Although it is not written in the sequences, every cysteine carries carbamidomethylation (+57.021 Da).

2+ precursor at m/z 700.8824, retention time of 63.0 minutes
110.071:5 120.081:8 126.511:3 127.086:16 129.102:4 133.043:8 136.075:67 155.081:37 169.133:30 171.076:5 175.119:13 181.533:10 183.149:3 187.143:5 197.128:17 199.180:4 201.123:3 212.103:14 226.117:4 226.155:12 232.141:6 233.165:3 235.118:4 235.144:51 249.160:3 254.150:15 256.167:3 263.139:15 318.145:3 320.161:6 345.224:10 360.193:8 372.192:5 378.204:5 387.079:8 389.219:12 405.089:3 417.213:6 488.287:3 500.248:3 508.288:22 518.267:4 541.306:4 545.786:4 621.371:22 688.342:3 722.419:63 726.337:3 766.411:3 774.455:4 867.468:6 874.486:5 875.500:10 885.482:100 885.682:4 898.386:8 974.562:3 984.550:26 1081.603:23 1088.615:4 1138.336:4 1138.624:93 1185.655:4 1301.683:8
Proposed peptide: VYGPVYTLYLGR
Confidence in the match: 99%
PTMs: none
Mass error: +0.2 ppm
Intensity explained: 78%
Bonds covered: 11 of 11
Peak labels:
ion	m/z
int(GP-CO)	127.09
imm Y	136.08
int(GP)	155.08
int(PV-CO)	169.13
y1	175.12
int(PV)	197.13
y2	232.14
a2	235.14
int(GPV)	254.15
b2	263.14
int(YGP)	318.15
b3	320.16
y3	345.22
int(PVY)	360.19
int(YTL)	378.20
a4	389.22
b4	417.21
y4	508.29
y9^2+	541.31
y5	621.37
y6	722.42
y7-H2O	867.47
y7	885.48
y8	984.55
y9	1081.60
y10	1138.62
y11	1301.68

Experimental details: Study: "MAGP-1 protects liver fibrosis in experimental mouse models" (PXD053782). The sample was obtained from Mus musculus. Sample details: material: liver extracellular matrix scaffold; genotype: wild type (Mfap2+/+ littermate); treatment: carbon tetrachloride (CCl4) injection; time: 8 weeks of CCl4; extract: decellularized insoluble matrix, in-solution digest. Protein cleavage by trypsin. Mass spectrometer LTQ Orbitrap Elite, fragmentation HCD.